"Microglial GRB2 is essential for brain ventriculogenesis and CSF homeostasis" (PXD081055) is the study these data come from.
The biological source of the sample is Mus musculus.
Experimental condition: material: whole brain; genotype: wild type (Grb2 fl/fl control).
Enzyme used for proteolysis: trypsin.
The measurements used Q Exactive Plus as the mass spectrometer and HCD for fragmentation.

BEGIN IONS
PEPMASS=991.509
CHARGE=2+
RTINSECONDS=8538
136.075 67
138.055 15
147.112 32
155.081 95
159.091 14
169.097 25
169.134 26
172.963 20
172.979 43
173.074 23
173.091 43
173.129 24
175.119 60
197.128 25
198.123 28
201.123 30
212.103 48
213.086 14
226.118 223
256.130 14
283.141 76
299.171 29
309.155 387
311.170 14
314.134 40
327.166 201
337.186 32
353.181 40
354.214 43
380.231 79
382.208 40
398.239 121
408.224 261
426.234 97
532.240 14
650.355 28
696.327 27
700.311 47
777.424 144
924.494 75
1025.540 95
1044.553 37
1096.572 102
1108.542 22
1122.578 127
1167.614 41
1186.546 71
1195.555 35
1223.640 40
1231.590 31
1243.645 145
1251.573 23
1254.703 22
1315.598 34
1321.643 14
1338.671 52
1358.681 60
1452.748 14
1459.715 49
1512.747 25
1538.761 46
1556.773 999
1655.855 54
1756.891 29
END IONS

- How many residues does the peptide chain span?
  It has 19 residues.

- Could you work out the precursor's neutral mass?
  That works out to 1981.003 Da: (m/z − 1.00728) × 2.

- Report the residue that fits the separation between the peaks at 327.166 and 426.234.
  The difference is 99.068, which corresponds to valine (V), residue mass 99.068.

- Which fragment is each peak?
  175.119 [y1], 777.424 [y7], 924.494 [y8], 1025.540 [y9], 1096.572 [y10], 1243.645 [y11], 1358.681 [y12], 1459.715 [y13], 1556.773 [y14], 1655.855 [y15], 1756.891 [y16], 155.081 [b2], 226.118 [b3], 327.166 [b4], 426.234 [b5], 1538.761 [y14-H2O], 309.155 [b4-H2O], 408.224 [b5-H2O], 198.123 [a3], 299.171 [a4], 398.239 [a5], 169.134 [int. VP-CO], 173.091 [int. AT], 173.129 [int. TV-CO], 197.128 [int. VP], 201.123 [int. TV], 314.134 [int. PTD], 532.240 [int. PTDFA]

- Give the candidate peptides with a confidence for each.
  {"PGATVPTDFATFPSSAFLR": "99%"}

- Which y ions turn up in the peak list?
  y1, y7, y8, y9, y10, y11, y12, y13, y14, y15 and y16.